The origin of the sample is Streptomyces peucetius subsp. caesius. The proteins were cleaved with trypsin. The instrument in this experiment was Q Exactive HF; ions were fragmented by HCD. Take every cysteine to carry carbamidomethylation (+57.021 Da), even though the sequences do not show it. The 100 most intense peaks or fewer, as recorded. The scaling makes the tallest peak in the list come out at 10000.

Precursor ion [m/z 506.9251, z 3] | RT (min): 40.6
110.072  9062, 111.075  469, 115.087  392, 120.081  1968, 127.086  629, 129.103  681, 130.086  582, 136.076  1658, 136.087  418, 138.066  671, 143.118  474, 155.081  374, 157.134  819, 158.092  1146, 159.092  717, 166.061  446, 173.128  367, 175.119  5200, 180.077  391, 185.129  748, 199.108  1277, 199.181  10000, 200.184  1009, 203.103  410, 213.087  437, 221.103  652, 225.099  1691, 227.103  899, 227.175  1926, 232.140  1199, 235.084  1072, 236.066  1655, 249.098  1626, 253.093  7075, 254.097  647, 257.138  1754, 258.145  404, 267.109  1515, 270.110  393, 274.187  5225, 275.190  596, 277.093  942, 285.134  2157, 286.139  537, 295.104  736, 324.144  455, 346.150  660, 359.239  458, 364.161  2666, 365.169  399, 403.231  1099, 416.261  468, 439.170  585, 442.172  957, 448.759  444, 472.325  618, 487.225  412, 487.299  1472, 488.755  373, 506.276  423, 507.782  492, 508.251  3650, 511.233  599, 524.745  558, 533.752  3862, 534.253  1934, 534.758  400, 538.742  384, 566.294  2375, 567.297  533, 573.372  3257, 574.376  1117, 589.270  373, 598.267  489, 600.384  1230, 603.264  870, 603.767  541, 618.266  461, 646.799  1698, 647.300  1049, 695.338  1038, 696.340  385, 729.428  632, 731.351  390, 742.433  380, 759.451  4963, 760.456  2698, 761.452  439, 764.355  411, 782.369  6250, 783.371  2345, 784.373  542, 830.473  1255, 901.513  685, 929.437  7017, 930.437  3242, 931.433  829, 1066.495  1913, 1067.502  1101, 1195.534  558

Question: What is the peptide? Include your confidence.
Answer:
1) LLPEHFSEYEVR, secure

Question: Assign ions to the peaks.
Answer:
110.07 → immonium H
111.08 → immonium H isotope
120.08 → immonium F
136.08 → immonium Y
158.09 → y1-NH3
175.12 → y1
199.11 → internal PE-CO
199.18 → a2
200.18 → a2 isotope
227.10 → internal PE
227.18 → b2
249.10 → internal EH-H2O
257.14 → internal HF-CO
267.11 → internal EH
274.19 → y2
275.19 → y2 isotope
285.13 → internal HF
286.14 → internal HF isotope
346.15 → internal PEH-H2O
364.16 → internal PEH
403.23 → y3
511.23 → internal PEHF
524.75 → y8-H2O++
533.75 → y8++
534.25 → y8++ isotope
534.76 → y8++ 2nd isotope
566.29 → y4
567.30 → y4 isotope
589.27 → y9-H2O++
598.27 → y9++
646.80 → y10++
647.30 → y10++ isotope
695.34 → y5
696.34 → y5 isotope
764.36 → y6-H2O
782.37 → y6
783.37 → y6 isotope
784.37 → y6 2nd isotope
929.44 → y7
930.44 → y7 isotope
931.43 → y7 2nd isotope
1066.50 → y8
1067.50 → y8 isotope
1195.53 → y9

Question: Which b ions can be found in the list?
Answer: b2.

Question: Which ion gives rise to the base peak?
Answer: Peak m/z 199.181 -> a2: the first 2 residues (LL), charge 1+, minus CO.

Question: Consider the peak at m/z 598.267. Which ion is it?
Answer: The peak at m/z 598.267 belongs to y9++, i.e. the last 9 residues (EHFSEYEVR), charge 2+.